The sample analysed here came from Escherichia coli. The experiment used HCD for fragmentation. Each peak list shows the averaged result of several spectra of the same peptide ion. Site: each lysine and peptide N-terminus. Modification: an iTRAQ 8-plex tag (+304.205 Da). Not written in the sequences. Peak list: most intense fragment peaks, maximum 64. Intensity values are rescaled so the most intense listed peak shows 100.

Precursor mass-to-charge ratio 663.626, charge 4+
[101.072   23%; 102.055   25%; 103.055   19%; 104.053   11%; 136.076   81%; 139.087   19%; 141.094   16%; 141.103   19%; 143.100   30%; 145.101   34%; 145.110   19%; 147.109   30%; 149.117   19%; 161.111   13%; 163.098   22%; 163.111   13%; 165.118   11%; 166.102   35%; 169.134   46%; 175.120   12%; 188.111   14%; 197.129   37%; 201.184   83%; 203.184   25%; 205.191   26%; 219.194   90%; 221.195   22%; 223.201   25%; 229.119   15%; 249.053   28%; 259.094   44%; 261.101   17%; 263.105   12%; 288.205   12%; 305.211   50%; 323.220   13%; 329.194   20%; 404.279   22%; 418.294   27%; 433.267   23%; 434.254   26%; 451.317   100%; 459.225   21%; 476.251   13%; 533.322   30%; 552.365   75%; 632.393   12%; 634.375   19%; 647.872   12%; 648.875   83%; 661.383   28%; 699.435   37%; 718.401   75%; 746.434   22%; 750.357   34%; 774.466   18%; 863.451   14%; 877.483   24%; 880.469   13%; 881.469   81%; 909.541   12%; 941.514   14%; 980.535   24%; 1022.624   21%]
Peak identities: [(451.317, "y1+"), (552.365, "y2+"), (699.435, "y3+"), (433.267, "b1+"), (750.357, "b4+"), (746.434, "b8++"), (877.483, "b10++"), (941.514, "b11++"), (459.225, "internal-PVFD"), (101.072, "imm(Q)"), (305.211, "intact tag")]
Proposed peptides:
1) QSDDLKPVFDQAFTK (confidence 99%)
Mods: only the fixed ones
Calculated mass: 2650.4734 Da
Intensity explained: 22%
Stretches of unproven order: S2-D4, L5-V8, F9-D10